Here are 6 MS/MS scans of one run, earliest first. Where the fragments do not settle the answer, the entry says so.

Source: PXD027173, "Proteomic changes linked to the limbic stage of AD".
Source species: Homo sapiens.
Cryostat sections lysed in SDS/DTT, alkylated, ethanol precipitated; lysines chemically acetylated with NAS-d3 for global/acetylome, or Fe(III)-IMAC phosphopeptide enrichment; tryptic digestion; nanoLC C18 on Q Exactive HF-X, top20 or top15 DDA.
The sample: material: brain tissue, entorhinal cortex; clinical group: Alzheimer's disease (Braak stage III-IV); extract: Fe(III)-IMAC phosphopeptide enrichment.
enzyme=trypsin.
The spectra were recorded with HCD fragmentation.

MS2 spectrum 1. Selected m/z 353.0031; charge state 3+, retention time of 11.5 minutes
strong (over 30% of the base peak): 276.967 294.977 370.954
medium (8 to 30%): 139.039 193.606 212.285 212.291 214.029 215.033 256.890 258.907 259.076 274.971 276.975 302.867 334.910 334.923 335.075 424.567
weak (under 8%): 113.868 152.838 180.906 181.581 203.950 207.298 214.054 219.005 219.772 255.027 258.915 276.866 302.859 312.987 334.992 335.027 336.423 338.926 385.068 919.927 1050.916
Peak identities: no assignments
Sequence: unknown

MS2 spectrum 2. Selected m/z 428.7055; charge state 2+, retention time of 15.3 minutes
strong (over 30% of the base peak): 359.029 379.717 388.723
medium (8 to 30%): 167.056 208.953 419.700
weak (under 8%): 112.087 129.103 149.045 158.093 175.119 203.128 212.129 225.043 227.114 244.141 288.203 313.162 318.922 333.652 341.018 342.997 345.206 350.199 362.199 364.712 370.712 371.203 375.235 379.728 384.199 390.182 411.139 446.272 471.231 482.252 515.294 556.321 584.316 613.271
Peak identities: y1 = 175.119, y2 = 288.203, y3 = 375.235, y4 = 446.272, y5 = 613.271, b2 = 244.141, b3 = 411.139, y1-NH3 = 158.093, y5-H3PO4 = 515.294, b2-NH3 = 227.114, b3-H3PO4 = 313.162, b4-H3PO4 = 384.199, b5-H3PO4 = 471.231, b6-H3PO4 = 584.316, precursor-H3PO4²⁺ = 379.717, precursor-H2O²⁺ = 419.700, Imm-R-NH3 = 112.087
Sequence: SRS(+79.97)ASLR
How sure: 90%
Runners-up: -
Precursor mass error: +0.1 ppm | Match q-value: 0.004 | Protein: Serine/arginine-rich splicing factor 7 (SRSF7, Q16629) | Taxon: Homo sapiens

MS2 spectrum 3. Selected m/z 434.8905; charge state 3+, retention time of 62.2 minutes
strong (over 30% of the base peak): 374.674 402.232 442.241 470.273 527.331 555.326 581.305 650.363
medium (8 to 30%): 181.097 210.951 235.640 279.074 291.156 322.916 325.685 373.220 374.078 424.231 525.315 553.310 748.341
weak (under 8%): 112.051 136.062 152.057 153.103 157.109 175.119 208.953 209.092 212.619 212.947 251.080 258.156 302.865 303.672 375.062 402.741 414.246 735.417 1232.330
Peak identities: no assignments
Sequence: none found

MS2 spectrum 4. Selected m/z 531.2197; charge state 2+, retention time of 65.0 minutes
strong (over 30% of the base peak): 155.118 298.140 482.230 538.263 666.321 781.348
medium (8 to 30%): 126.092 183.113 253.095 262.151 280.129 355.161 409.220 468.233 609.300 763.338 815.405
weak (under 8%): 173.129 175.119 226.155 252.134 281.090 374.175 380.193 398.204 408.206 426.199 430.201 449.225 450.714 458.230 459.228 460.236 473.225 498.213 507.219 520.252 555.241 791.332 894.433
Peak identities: no assignments
Sequence: no peptide assigned

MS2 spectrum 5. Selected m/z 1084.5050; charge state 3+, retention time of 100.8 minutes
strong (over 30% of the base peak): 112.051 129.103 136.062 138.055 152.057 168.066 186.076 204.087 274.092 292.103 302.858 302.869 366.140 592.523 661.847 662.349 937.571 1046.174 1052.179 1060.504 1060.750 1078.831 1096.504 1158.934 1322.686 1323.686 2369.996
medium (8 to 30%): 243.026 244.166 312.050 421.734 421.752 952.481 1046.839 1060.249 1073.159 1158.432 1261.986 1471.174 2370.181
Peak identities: no assignments
Sequence: no reliable match

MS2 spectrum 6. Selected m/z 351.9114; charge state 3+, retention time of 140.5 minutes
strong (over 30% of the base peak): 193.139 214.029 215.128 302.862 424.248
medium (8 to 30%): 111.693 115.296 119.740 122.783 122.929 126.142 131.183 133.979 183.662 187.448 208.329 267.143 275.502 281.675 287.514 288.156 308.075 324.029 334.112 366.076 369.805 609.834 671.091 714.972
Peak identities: no assignments
Sequence: not identified